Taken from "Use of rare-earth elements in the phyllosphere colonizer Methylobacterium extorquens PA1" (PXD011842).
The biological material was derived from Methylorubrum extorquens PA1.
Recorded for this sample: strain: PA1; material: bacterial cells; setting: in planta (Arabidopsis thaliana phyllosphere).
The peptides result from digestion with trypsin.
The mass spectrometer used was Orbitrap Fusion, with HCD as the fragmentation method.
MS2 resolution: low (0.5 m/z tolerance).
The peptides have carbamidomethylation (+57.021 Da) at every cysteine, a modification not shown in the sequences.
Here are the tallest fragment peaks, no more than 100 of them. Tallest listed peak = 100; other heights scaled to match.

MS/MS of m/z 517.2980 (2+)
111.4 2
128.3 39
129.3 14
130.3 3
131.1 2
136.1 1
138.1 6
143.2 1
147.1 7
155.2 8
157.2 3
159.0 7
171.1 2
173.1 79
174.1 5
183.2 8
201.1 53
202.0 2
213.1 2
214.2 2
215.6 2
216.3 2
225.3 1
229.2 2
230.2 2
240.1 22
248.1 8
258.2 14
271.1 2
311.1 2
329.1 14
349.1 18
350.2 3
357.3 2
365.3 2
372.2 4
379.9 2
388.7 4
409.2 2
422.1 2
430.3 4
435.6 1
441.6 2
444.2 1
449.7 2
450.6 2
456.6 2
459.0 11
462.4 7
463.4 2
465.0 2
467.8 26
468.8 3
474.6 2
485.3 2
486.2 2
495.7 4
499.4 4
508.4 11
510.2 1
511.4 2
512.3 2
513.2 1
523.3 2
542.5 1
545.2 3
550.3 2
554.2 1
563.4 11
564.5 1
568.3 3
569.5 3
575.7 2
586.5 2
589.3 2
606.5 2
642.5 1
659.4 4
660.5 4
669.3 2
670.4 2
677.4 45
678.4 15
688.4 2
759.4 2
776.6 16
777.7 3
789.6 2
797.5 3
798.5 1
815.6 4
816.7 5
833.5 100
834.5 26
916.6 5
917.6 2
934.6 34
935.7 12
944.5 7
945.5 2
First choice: VTGVNTLTTK (0.99)
PTMs: none; Molecular formula: C44H80N12O16; Explained intensity: 72%; Source protein: Large ribosomal subunit protein uL23 (rplW, A9W4Q3); Residues: 54-63; Observed mass: 1032.581 Da; Residues whose order the peaks leave open: none
Peaks accounted for: 833.5 -> y8+, 173.1 -> a2+, 201.1 -> b2+, 677.4 -> y6+, 934.6 -> y9+, 834.5 -> y8+ iso1, 467.8 -> y9++, 240.1 -> b3-H2O+, 349.1 -> y3+, 776.6 -> y7+, 678.4 -> y6+ iso1, 329.1 -> a4+, 258.2 -> b3+, 935.7 -> y9+ iso1, 459.0 -> y9-H2O++, 508.4 -> parent-H2O++, 563.4 -> y5+, 183.2 -> b2-H2O+, 248.1 -> y2+, 462.4 -> y4+, 147.1 -> y1+, 916.6 -> y9-H2O+, 815.6 -> y8-H2O+, 659.4 -> y6-H2O+, 388.7 -> y7++, 777.7 -> y7+ iso1, 350.2 -> y3+ iso1, 463.4 -> y4+ iso1, 564.5 -> y5+ iso1